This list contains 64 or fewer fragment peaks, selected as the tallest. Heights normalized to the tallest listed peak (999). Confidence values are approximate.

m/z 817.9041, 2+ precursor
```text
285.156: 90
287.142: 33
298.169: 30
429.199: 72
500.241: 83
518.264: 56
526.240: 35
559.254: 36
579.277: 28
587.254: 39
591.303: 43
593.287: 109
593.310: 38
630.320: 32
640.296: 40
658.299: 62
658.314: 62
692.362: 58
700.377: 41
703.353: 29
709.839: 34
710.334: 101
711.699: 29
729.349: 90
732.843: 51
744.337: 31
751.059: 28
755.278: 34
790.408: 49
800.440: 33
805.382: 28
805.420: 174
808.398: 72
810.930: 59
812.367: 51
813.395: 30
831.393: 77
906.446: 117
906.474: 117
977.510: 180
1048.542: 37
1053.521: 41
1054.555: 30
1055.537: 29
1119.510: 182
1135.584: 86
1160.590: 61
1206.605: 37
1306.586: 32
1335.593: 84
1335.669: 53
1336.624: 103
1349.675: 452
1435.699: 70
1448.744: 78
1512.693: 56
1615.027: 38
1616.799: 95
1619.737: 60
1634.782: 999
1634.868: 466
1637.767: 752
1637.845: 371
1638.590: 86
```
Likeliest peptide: GELEASAATPYELQR
Chance of being right: 0.99
Also possible: n/a
Chemical formula: C70H111N19O26 | Theoretical neutral mass: 1633.7948 Da | Bonds covered: 8 of 14 | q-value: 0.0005 | Observed mass: 1633.794 Da | Order not fixed by the main ion series: G1-E2, P10-R15
Interpreted peaks:
```text
285.156: 90 "?"
287.142: 33 "?"
298.169: 30 "?"
429.199: 72 "b4"
500.241: 83 "b5"
518.264: 56 "?"
526.240: 35 "?"
559.254: 36 "?"
579.277: 28 "?"
587.254: 39 "?"
591.303: 43 "?"
593.287: 109 "?"
593.310: 38 "?"
630.320: 32 "?"
640.296: 40 "b7-H2O"
658.299: 62 "b7"
658.314: 62 "?"
692.362: 58 "?"
700.377: 41 "?"
703.353: 29 "?"
709.839: 34 "?"
710.334: 101 "?"
711.699: 29 "?"
729.349: 90 "b8"
732.843: 51 "?"
744.337: 31 "?"
751.059: 28 "?"
755.278: 34 "?"
790.408: 49 "?"
800.440: 33 "?"
805.382: 28 "?"
805.420: 174 "y6"
808.398: 72 "?"
810.930: 59 "?"
812.367: 51 "b9-H2O"
813.395: 30 "?"
831.393: 77 "?"
906.446: 117 "?"
906.474: 117 "y7"
977.510: 180 "y8"
1048.542: 37 "y9"
1053.521: 41 "?"
1054.555: 30 "?"
1055.537: 29 "?"
1119.510: 182 "?"
1135.584: 86 "y10"
1160.590: 61 "?"
1206.605: 37 "y11"
1306.586: 32 "?"
1335.593: 84 "?"
1335.669: 53 "y12"
1336.624: 103 "?"
1349.675: 452 "?"
1435.699: 70 "?"
1448.744: 78 "y13"
1512.693: 56 "?"
1615.027: 38 "?"
1616.799: 95 "?"
1619.737: 60 "?"
1634.782: 999 "?"
1634.868: 466 "?"
1637.767: 752 "?"
1637.845: 371 "?"
1638.590: 86 "?"
```

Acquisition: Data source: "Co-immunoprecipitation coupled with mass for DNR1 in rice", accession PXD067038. Sample from Oryza sativa. The study seeks protein interactors of DNR1, a rice factor regulating nitrogen use efficiency. DNR1-Flag was immunoprecipitated from transgenic rice lines and co-purified proteins were identified by mass spectrometry. The sample: strain: Zhonghua 11; genotype: pAct::DNR1-Flag transgenic; treatment: anti-Flag co-immunoprecipitation of DNR1-Flag; extract: anti-Flag immunoprecipitate, gel band. The digestion used trypsin. Setup: autoflex, CID.